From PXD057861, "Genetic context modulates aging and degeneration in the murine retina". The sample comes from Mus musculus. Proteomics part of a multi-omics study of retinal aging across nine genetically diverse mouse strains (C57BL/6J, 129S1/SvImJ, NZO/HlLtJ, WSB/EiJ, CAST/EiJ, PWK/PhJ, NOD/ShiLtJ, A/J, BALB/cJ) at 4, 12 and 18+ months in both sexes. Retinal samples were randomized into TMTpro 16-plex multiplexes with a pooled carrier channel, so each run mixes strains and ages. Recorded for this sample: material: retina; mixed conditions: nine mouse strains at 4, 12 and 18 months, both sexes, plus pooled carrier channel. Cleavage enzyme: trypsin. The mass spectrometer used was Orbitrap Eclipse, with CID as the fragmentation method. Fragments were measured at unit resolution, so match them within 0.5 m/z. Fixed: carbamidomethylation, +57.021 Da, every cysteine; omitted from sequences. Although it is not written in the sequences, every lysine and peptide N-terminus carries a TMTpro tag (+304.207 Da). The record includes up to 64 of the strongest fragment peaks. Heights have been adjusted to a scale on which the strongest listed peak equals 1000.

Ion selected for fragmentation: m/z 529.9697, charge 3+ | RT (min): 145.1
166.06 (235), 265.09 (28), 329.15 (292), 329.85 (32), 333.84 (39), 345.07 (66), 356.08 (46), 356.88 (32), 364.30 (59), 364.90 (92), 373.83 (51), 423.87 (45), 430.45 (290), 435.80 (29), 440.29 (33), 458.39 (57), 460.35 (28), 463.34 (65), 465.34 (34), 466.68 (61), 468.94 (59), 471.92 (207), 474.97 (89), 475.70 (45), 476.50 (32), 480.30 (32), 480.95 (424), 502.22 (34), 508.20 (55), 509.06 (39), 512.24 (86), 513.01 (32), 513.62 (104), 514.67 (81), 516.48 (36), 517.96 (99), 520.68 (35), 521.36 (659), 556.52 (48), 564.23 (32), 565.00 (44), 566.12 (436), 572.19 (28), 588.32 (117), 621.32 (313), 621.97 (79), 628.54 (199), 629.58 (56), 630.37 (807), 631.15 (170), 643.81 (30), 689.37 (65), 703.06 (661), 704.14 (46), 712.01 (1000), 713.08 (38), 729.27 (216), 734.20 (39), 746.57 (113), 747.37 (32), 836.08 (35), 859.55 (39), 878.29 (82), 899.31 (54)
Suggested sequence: VALTGLTVAEYF [high]
PTMs: only the fixed ones
Monoisotopic mass: 1586.8881 Da
Matched intensity: 69%
Bonds covered: 8 of 11
Protein match: ATP synthase F(1) complex catalytic subunit beta, mitochondrial (Atp5f1b, P56480)
Organism: Mus musculus
Cleavage: one end was not made by the enzyme
Fragment assignments:
166.06	y(1)+
329.15	y(2)+
430.45	b(6)++
471.92	b(7)-H2O++
480.95	b(7)++
521.36	b(8)-H2O++
566.12	b(9)++
588.32	b(3)+
621.32	b(10)-H2O++
630.37	b(10)++
689.37	b(4)+
703.06	b(11)-H2O++
712.01	b(11)++
729.27	y(6)+
746.57	b(5)+
859.55	b(6)+
899.31	y(8)+